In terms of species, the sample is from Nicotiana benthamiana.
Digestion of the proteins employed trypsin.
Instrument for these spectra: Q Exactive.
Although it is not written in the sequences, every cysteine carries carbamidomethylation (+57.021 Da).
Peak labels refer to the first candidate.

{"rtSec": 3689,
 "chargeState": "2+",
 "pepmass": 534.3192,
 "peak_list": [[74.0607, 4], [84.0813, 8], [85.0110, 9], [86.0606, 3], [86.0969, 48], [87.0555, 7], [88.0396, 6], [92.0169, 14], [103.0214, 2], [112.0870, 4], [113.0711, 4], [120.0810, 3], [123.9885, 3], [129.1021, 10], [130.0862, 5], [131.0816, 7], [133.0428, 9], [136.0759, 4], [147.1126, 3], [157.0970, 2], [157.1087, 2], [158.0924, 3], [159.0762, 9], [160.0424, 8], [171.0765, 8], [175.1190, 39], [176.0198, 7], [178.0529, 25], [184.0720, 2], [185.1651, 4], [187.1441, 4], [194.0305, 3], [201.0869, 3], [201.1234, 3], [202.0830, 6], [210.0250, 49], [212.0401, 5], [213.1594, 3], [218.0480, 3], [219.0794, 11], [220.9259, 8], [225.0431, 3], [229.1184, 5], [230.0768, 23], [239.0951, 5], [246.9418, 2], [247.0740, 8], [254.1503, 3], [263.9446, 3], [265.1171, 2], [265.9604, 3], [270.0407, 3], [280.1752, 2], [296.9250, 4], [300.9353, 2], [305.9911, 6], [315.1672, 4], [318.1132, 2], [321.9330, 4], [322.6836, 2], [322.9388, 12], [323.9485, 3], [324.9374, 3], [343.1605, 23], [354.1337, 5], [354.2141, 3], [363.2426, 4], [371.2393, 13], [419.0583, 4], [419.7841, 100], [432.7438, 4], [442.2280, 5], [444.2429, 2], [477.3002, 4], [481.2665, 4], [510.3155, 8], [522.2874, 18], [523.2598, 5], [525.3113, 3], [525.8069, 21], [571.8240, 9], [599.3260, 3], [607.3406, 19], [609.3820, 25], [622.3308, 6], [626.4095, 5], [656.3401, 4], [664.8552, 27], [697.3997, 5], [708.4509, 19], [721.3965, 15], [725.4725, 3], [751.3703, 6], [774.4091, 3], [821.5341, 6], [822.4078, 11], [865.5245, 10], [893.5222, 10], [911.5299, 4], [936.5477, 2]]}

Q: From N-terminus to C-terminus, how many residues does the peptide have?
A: It has 9 residues.

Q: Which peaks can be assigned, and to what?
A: y1 175.1190 | y3 371.2393 | y5 626.4095 | y6 725.4725 | y6++ 363.2426 | y7++ 419.7841 | y8++ 477.3002 | b2 230.0768 | b3 343.1605 | b4 442.2280 | b6 697.3997 | b8 893.5222 | y1-H2O 157.1087 | y1-NH3 158.0924 | y3-NH3 354.2141 | y4-NH3 510.3155 | y5-NH3 609.3820 | y6-NH3 708.4509 | y7-NH3 821.5341 | a1 87.0555 | a2 202.0830 | a3 315.1672 | a8 865.5245 | prec-H2O++ 525.3113 | prec-NH3++ 525.8069 | int LV-CO 185.1651 | int DL-CO 201.1234 | int LV 213.1594 | int DL 229.1184 | immonium L/I 86.0969 | immonium D 88.0396 | immonium R-NH3 112.0870

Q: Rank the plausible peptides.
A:
1. NDLVVRPVR (99%)

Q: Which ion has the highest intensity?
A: m/z 419.7841: y7++, the last 7 residues (LVVRPVR), charge 2+.

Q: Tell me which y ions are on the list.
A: y1, y3, y5, y6, y7 and y8.

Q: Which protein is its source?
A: Ribonuclease Z, chloroplastic (LOC104210754, A0A1U7UZ54, Nicotiana sylvestris), residues 198 to 206 (other genes whose proteins hold it: 1).